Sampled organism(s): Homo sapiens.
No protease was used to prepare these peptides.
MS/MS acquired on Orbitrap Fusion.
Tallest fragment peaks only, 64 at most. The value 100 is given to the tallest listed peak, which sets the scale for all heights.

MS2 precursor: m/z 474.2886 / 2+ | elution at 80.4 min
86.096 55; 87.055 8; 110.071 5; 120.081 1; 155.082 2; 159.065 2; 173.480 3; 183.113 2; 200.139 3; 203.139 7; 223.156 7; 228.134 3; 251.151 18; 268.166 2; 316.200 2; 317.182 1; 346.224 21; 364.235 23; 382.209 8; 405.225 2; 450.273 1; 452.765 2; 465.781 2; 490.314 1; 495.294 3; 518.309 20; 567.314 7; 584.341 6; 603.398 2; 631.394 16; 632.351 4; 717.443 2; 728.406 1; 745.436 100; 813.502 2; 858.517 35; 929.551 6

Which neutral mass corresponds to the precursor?
946.563 Da; that is (m/z − 1.00728) times 2.

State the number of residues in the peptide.
The peptide is 9 residues long.

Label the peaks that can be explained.
203.139 is y2, 317.182 is y3, 584.341 is y6, 251.151 is b2, 364.235 is b3, 518.309 is b5, 631.394 is b6, 316.200 is b6 2+, 745.436 is b7, 858.517 is b8, 567.314 is y6-NH3, 346.224 is b3-H2O, 728.406 is b7-NH3, 223.156 is a2, 490.314 is a5, 603.398 is a6, 717.443 is a7, 155.082 is internal PG, 200.139 is internal LN-CO, 228.134 is internal LN, 268.166 is internal IPG, 382.209 is internal PGLN, 495.294 is internal PGLNL, 86.096 is imm. L/I, 87.055 is imm. N, 110.071 is imm. H

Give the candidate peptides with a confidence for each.
HLIPGLNLA
Reliability: confident
Competing matches: n/a

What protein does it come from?
Insulin-like growth factor 2 mRNA-binding protein 1 (IGF2BP1, Q9NZI8), residues 363 to 371.

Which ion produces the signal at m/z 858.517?
It is b8 at m/z 858.517: the first 8 residues (HLIPGLNL), charge 1+.

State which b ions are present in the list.
b2, b3, b5, b6, b7 and b8.

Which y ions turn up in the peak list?
y2, y3 and y6.